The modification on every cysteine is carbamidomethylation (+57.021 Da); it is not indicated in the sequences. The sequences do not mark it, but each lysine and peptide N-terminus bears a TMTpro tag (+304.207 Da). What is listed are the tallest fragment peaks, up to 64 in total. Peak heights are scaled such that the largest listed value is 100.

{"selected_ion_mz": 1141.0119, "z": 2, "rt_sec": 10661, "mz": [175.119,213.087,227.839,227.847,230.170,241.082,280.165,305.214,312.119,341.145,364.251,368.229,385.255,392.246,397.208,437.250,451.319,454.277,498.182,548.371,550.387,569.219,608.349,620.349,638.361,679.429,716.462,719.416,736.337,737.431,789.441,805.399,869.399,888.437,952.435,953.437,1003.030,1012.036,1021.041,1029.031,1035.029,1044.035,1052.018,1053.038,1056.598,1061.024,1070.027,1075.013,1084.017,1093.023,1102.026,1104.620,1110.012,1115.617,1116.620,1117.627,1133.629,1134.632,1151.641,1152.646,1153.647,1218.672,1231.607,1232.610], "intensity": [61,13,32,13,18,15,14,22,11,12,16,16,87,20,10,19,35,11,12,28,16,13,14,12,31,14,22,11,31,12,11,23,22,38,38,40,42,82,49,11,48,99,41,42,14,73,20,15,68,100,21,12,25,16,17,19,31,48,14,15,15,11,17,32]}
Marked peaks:
  175.119 y1+
  305.214 tag ion
  364.251 a1+
  368.229 y3-NH3+
  385.255 y3+
  392.246 b1+
  397.208 internal PGLE
  454.277 y4-H3PO4+
  638.361 y6-H3PO4+
  736.337 y6+
  737.431 y7-H3PO4+
  805.399 b6-CH4SO+
  869.399 b6+
  952.435 b7-H3PO4+
  953.437 b7-H3PO4+ 13C
  1133.629 y11-H3PO4+
  1231.607 y11+
Likeliest peptide: SM[+15.9949]GTGDT[+79.9663]PGLEVPSS[+79.9663]PLR (0.90)
Modifications: oxidation on M2, phosphorylation on T7 and phosphorylation on S15
Formula: C83[13C]7H152N22[15N]2O38P2S
Precursor error: +0.9 ppm
Backbone bonds with an ion: 6 of 17
Precursor neutral mass: 2280.009 Da
Order not shown by the fragments: M2-D6, P8-V12, P13-S15, P16-L17

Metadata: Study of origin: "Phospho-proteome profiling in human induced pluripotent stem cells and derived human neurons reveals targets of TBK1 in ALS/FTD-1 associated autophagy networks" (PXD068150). The origin of the sample is Homo sapiens. The sample: method: TMTpro 18-plex, Orbitrap HCD MS2. Digestion of the proteins employed trypsin. Note that fragmentation was by HCD.